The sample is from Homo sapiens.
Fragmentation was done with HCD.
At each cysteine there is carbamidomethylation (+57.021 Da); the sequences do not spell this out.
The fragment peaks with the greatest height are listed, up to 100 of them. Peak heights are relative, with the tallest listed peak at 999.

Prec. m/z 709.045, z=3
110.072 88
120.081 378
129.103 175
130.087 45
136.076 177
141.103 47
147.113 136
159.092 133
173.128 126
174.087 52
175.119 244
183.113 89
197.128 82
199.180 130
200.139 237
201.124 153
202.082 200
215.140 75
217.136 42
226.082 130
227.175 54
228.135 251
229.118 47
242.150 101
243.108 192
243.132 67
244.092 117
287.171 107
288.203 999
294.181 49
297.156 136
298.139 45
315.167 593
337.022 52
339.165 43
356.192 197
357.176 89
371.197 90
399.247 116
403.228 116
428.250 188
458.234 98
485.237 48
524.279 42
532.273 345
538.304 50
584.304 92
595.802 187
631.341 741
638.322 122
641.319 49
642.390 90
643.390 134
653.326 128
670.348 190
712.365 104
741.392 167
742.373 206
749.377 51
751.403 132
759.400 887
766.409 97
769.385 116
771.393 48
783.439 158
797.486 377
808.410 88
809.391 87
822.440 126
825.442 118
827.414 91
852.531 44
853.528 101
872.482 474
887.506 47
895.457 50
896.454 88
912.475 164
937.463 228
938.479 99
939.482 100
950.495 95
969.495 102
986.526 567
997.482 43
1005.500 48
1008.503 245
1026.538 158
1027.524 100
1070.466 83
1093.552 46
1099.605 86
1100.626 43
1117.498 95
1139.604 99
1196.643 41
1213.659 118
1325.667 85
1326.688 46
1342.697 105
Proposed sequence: NSLINQIENLNIQVEDIR
ID confidence: 0.99
Calculated monoisotopic mass: 2124.1175 Da
Matched intensity: 66%
Backbone bonds with an ion: 15 of 17
From protein: Lysyl oxidase homolog 2 (LOXL2, Q9Y4K0)
Position in protein: 170-187
Observed mass: 2124.113 Da
Fragment ions: [(173.128, "internal-SL-CO"), (174.087, "a2"), (175.119, "y1"), (183.113, "internal-SL-H2O"), (199.180, "internal-LI-CO"), (200.139, "internal-IN-CO"), (201.124, "internal-SL"), (202.082, "b2"), (215.140, "internal-IE-CO"), (226.082, "internal-EN-H2O"), (227.175, "internal-LI"), (228.135, "internal-IN"), (229.118, "internal-VE"), (242.150, "internal-QI"), (243.108, "internal-NQ"), (243.132, "internal-IE"), (244.092, "internal-EN"), (287.171, "a3"), (288.203, "y2"), (297.156, "b3-H2O"), (298.139, "b3-NH3"), (315.167, "b3"), (339.165, "internal-IEN-H2O"), (356.192, "internal-INQ"), (357.176, "internal-IEN"), (371.197, "y6-H2O(2+)"), (403.228, "y3"), (428.250, "b4"), (485.237, "internal-NQIE"), (524.279, "b5-H2O"), (532.273, "y4"), (631.341, "y5"), (653.326, "b6-NH3"), (670.348, "b6"), (741.392, "y6-H2O"), (742.373, "y6-NH3"), (759.400, "y6"), (766.409, "b7-NH3"), (783.439, "b7"), (872.482, "y7"), (895.457, "b8-NH3"), (912.475, "b8"), (969.495, "y8-NH3"), (986.526, "y8"), (1008.503, "b9-H2O"), (1099.605, "y9"), (1139.604, "b10"), (1213.659, "y10"), (1325.667, "y11-NH3"), (1342.697, "y11")]